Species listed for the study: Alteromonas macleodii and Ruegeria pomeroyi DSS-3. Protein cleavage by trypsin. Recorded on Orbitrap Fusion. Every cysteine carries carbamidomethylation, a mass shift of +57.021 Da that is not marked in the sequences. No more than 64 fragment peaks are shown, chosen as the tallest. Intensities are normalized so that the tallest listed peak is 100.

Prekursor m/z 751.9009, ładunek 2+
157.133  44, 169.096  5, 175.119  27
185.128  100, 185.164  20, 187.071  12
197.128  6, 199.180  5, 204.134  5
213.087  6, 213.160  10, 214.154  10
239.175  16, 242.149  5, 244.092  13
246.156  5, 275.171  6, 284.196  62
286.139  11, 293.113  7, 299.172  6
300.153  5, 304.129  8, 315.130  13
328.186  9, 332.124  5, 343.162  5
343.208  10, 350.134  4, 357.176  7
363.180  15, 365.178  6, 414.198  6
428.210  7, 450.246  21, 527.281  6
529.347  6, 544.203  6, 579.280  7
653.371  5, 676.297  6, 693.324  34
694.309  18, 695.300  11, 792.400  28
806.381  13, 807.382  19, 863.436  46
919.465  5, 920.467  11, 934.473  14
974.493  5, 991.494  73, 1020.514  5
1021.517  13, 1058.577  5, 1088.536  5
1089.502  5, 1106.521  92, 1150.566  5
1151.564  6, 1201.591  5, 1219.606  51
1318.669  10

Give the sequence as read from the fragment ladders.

Precursor m/z 751.9009 at 2+ works out to 1501.787 Da neutral mass.

y ladder from the C-terminus, baseline water + proton = 19.018:
y1 175.119: +156.101 = R
y2 246.156: +71.037 = A
y4 450.246: +204.090 = a gap, perhaps F + G
y6 693.324: +243.078 = a gap, perhaps D + Q, or E + N
y7 792.400: +99.076 = V
y8 863.436: +71.036 = A
y9 934.473: +71.037 = A
y10 991.494: +57.021 = G
y11 1106.521: +115.027 = D
y12 1219.606: +113.085 = L/I
y13 1318.669: +99.063 = V
Mass difference, last y ion to MH+: 184.13 = a gap, perhaps A + L/I

b series, N-terminal residue first, counted from a proton (1.007):
b2 185.128: +184.121 = a gap, perhaps A + L/I
b3 284.196: +99.068 = V

What the steps support is <184.121>VLDGAAV<243.078><204.090>AR; they leave the rest open. Read L as L or I.

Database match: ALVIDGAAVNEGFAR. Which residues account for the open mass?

Gap 184.121 -> AL (184.121)
Gap 243.078 -> NE (243.086)
Gap 204.090 -> GF (204.090)
Total: 1501.789 Da calculated, 1501.787 Da from the precursor.

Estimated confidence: 0.99
Peak labels: y1+ +R at 175.119; y2+ +A at 246.156; y4+ +GF at 450.246; y6+ +NE at 693.324; y7+ +V at 792.400; y8+ +A at 863.436; y9+ +A at 934.473; y10+ +G at 991.494; y11+ +D at 1106.521; y12+ +I at 1219.606; y13+ +V at 1318.669; b2+ +AL at 185.128; b3+ +V at 284.196; y11-NH3+ at 1089.502; y12-H2O+ at 1201.591; a2+ at 157.133; LV-CO internal at 185.164; EG internal at 187.071; LV internal at 213.160; AAV internal at 242.149; NE internal at 244.092; IDG internal at 286.139; GAAV internal at 299.172; DGAA internal at 315.130; VID internal at 328.186; VNE internal at 343.162; IDGA internal at 357.176; AVNE internal at 414.198